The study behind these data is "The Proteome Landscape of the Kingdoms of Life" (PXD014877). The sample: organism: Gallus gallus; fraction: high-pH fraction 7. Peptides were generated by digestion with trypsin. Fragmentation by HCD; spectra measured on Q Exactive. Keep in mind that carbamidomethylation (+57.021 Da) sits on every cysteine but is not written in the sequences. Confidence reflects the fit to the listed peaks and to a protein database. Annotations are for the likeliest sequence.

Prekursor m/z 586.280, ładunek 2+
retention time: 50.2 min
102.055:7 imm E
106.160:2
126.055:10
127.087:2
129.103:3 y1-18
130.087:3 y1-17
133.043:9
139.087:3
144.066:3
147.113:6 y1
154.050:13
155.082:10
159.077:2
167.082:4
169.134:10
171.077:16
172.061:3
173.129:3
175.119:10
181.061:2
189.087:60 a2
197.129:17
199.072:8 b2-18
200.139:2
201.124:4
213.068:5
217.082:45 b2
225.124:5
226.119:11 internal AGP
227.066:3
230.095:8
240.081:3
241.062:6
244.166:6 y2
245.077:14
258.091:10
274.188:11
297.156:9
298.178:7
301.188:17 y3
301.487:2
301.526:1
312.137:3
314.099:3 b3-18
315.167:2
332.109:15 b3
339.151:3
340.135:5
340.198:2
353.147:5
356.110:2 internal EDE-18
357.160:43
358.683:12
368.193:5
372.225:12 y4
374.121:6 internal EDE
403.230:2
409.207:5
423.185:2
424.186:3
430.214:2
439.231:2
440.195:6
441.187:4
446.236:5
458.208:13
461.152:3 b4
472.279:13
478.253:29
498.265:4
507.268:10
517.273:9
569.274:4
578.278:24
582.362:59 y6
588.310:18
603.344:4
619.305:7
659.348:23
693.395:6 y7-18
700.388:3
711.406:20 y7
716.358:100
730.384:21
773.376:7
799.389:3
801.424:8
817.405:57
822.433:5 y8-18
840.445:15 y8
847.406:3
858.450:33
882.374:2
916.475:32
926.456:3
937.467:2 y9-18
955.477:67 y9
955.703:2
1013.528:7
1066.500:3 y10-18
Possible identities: {"SEDEEPLAGPK": "99%"}
Modifications: none
Bond coverage: 8 of 10
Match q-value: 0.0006
Observed mass: 1170.545 Da